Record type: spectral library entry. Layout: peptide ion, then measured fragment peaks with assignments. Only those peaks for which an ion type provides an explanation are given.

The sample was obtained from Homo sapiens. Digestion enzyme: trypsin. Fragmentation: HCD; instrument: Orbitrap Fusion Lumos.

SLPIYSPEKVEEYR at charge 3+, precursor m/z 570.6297
136.075	16	imm Y
173.128	100	a_2+
183.149	71	int. LP-CO
201.123	19	b_2+
211.144	37	int. LP
338.183	25	y_2+
374.206	12	int. PIY
461.241	12	int. PIYS
503.925	55	y_12+++
504.260	61	y_12+++ isotope
525.268	51	y_8++
568.784	36	y_9++
596.268	21	y_4+
641.310	13	y_10-H2O++
650.316	77	y_10++
695.339	31	y_5+
706.858	20	y_11++
707.360	30	y_11++ isotope
755.384	67	y_12++
755.886	69	y_12++ isotope
823.430	16	y_6+
952.477	13	y_7+
1049.529	46	y_8+
1136.560	21	y_9+
1299.624	25	y_10+
Reliability: very strong

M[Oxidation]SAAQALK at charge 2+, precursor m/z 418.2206
129.102	64	y_1-H2O+
130.086	41	y_1-NH3+
141.066	14	int. SA-H2O
143.081	14	int. AA
147.113	100	y_1+
159.076	11	int. SA
171.076	11	b_2-CH4SO+
185.127	16	int. AL
200.103	12	int. AQ
207.080	21	a_2+
235.075	25	b_2+
260.197	52	y_2+
271.140	24	int. AAQ
306.112	11	b_3+
331.234	43	y_3+
335.699	27	y_7-H2O++
342.178	14	int. AAQA
386.223	11	precursor-CH4SO++
409.711	13	precursor-NH3++
441.283	11	y_4-H2O+
442.268	25	y_4-NH3+
459.293	34	y_4+
530.331	76	y_5+
601.368	56	y_6+
688.400	35	y_7+
Reliability: very strong

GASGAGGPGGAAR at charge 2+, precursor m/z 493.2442
129.066	10	b_2+
145.060	10	int. SG
175.119	13	y_1+
216.098	10	b_3+
255.109	12	b_4-H2O+
264.648	14	y_6++
528.290	42	y_6+
585.307	35	y_7+
642.333	100	y_8+
713.371	24	y_9+
770.392	23	y_10+
857.426	18	y_11+
Reliability: very strong